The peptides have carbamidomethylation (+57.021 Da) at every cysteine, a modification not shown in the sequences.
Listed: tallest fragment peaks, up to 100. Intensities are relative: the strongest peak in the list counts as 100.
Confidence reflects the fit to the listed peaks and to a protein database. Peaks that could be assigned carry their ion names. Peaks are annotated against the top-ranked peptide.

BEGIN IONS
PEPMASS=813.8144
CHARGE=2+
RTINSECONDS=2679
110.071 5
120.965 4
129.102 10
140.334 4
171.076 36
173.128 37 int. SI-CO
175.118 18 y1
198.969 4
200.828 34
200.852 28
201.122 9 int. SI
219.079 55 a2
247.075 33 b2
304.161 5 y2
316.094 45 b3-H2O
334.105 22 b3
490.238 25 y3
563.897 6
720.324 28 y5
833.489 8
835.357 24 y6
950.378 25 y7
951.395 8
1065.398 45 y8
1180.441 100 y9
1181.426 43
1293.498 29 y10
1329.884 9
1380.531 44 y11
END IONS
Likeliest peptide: DMSIDDDDTEWER [confident]
PTMs: none; Formula: C65H95N17O30S; Calculated monoisotopic mass: 1625.6151 Da; Precursor error: -0.6 ppm; Matched intensity: 73%; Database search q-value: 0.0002; Order not shown by the fragments: D1-M2, T9-E10

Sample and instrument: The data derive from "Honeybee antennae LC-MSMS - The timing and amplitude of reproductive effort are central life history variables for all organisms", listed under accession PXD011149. Organism(s): Apis mellifera. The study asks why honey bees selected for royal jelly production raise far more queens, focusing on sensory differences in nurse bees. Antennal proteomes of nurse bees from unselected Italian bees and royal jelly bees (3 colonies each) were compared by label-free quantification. Proteins were cut into peptides with trypsin. Recorded on Q Exactive.